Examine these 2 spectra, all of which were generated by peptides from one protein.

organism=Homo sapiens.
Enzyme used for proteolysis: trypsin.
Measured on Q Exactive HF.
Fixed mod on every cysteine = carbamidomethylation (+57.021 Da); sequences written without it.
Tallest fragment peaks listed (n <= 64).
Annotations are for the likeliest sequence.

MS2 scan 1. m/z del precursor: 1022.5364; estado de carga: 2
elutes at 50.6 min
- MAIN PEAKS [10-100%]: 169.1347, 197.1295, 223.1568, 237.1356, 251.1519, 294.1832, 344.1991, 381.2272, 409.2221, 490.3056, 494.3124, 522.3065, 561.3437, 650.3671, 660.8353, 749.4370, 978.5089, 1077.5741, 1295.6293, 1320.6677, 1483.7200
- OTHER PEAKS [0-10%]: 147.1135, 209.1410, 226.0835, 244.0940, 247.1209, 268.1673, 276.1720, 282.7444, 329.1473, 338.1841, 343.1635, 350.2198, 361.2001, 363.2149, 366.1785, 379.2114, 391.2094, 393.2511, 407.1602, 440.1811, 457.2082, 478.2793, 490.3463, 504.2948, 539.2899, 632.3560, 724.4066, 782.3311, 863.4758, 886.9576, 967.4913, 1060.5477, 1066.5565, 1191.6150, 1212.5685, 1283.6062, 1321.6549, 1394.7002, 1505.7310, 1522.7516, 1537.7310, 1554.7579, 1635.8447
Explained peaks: 147.1135 y1; 169.1347 int(PV-CO); 197.1295 int(PV); 209.1410 int(VH-CO); 223.1568 int(HI-CO); 226.0835 int(NE-H2O); 237.1356 int(VH); 244.0940 int(NE); 251.1519 int(HI); 268.1673 int(APV); 276.1720 y2-H2O; 294.1832 y2; 329.1473 int(VND); 338.1841 int(TVH); 343.1635 int(VNE); 344.1991 int(PVF); 350.2198 int(VHI); 379.2114 int(HIQ); 381.2272 a4; 391.2094 b4-H2O; 393.2511 y3; 407.1602 int(NEY); 409.2221 b4; 457.2082 int(QVND); 478.2793 int(VHIQ); 490.3056 y4; 494.3124 a5; 504.2948 b5-H2O; 522.3065 b5; 539.2899 b10++; 561.3437 y5; 632.3560 b6-H2O; 650.3671 b6; 660.8353 b12++; 724.4066 y6; 749.4370 b7; 863.4758 b8; 886.9576 y15++; 967.4913 y8; 978.5089 b9; 1060.5477 b10-NH3; 1066.5565 y9; 1077.5741 b10; 1191.6150 b11; 1295.6293 y11; 1320.6677 b12; 1394.7002 y12; 1483.7200 b13; 1505.7310 y13-NH3; 1522.7516 y13; 1537.7310 b14-NH3; 1554.7579 b14; 1635.8447 y14
Top candidate: ATVHIQVNDVNEYAPVFK (0.99)

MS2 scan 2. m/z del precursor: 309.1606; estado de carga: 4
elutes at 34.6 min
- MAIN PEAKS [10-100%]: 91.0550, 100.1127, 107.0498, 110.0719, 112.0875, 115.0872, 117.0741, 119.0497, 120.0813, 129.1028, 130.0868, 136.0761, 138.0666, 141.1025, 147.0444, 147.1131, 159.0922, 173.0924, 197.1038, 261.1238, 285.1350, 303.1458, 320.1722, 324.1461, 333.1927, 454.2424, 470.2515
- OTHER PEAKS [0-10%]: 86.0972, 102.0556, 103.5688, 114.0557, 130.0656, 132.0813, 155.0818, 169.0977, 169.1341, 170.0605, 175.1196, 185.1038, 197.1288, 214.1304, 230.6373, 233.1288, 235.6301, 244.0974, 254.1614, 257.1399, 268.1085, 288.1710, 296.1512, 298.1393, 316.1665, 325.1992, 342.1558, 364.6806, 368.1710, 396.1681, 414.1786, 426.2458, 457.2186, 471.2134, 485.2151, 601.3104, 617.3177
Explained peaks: 102.0556 immonium E; 110.0719 immonium H; 112.0875 immonium R-NH3; 120.0813 immonium F; 129.1028 y1-H2O; 130.0868 y1-NH3; 136.0761 immonium Y; 141.1025 int(PA-CO); 147.1131 y1; 159.0922 immonium W; 169.0977 int(PA); 235.6301 y3++; 254.1614 int(RP); 257.1399 int(FH-CO); 285.1350 int(FH); 296.1512 int(HW-CO); 298.1393 int(PAE); 303.1458 b2-NH3; 316.1665 y2-NH3; 320.1722 b2; 324.1461 int(HW); 325.1992 int(RPA); 333.1927 y2; 364.6806 y5-H2O++; 396.1681 int(EFH-H2O); 414.1786 int(EFH); 454.2424 int(RPAE); 470.2515 y3; 471.2134 int(FHW); 485.2151 int(AEFH); 617.3177 y4
Top candidate: YRPAEFHWK (0.99)

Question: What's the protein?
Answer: Calsyntenin-1 (CLSTN1, O94985).

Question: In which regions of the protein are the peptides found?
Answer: ATVHIQVNDVNEYAPVFK (148-165), YRPAEFHWK (441-449).

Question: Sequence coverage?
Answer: Out of 981 residues, 27; that is 3%.